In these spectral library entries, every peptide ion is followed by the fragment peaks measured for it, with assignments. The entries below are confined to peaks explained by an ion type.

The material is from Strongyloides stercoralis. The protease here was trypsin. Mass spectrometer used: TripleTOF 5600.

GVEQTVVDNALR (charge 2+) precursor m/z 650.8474
129.101|0.10 [a2]  157.098|0.09 [b2]  175.120|0.05 [y1]
240.097|0.09 [internal-EQ-H2O]  258.108|0.09 [internal-EQ]  286.140|0.06 [b3]
288.202|0.03 [y2]  359.239|0.04 [y3]  414.199|0.05 [b4]
473.285|0.23 [y4]  497.233|0.07 [b5-H2O]  515.243|0.08 [b5]
588.312|0.36 [y5]  596.305|0.08 [b6-H2O]  614.319|0.08 [b6]
687.378|1.00 [y6]  695.375|0.02 [b7-H2O]  713.371|0.03 [b7]
786.447|0.54 [y7]  869.490|0.02 [y8-H2O]  887.500|0.72 [y8]
997.549|0.06 [y9-H2O]  998.531|0.05 [y9-NH3]  1015.559|0.17 [y9]
1126.566|0.04 [b11]  1126.594|0.07 [y10-H2O]  1144.599|0.03 [y10]
Posterior probability: 99%

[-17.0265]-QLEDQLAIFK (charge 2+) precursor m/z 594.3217
120.079|0.04 [Imm-F]  130.084|0.07 [y1-NH3]  147.112|0.17 [y1]
197.129|0.40 [a2]  225.124|0.23 [b2]  227.068|0.10 [internal-ED-H2O]
244.092|0.17 [internal-DQ]  245.078|0.10 [internal-ED]  276.173|0.10 [y2-H2O]
294.181|1.00 [y2]  326.173|0.05 [a3]  354.172|0.20 [b3]
355.128|0.15 [internal-EDQ-H2O]  373.138|0.12 [internal-EDQ]  407.268|0.43 [y3]
428.217|0.11 [internal-DQLA]  451.181|0.08 [b4-H2O]  469.195|0.31 [b4]
478.309|0.58 [y4]  486.222|0.16 [internal-LEDQ]  579.242|0.09 [b5-H2O]
591.384|0.53 [y5]  597.262|0.39 [b5]  702.425|0.11 [y6-NH3]
710.339|0.48 [b6]  719.445|0.30 [y6]  763.361|0.04 [b7-H2O]
781.363|0.15 [b7]  817.457|0.08 [y7-NH3]  834.471|0.46 [y7]
894.448|0.07 [b8]  945.496|0.07 [y8-H2O]  963.520|0.05 [y8]
Posterior probability: 99%

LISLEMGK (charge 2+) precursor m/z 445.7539
129.103|0.04 [y1-H2O]  147.112|0.03 [y1]  173.130|0.03 [internal-IS-CO]
199.180|0.26 [a2]  201.124|0.05 [internal-IS]  204.136|0.05 [y2]
227.178|0.07 [b2]  314.207|0.02 [b3]  330.167|0.06 [internal-SLE]
335.175|0.08 [y3]  464.220|0.03 [y4]  577.309|0.03 [y5]
664.336|1.00 [y6]  759.404|0.02 [y7-H2O]  777.423|0.15 [y7]
Posterior probability: 99%

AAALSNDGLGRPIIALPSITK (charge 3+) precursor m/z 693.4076
115.086|0.12 [a2]  129.100|0.08 [y1-H2O]  143.081|0.22 [b2]
147.112|0.06 [y1]  214.121|0.47 [b3]  228.133|0.09 [internal-GLG]
248.160|0.18 [y2]  299.210|0.20 [a4]  327.201|0.06 [b4]
327.213|0.07 [internal-LGR]  545.325|0.31 [y5]  700.333|0.07 [b8]
842.535|0.12 [y8]  867.506|0.11 [y17-H2O++]  867.995|0.07 [y17-NH3++]
876.508|1.00 [y17++]  933.046|0.27 [y18++]  968.552|0.14 [y19++]
1052.668|0.08 [y10]  1265.773|0.13 [y12]  1435.886|0.15 [y14]
1550.945|0.13 [y15]  1664.998|0.34 [y16]
Posterior probability: 99%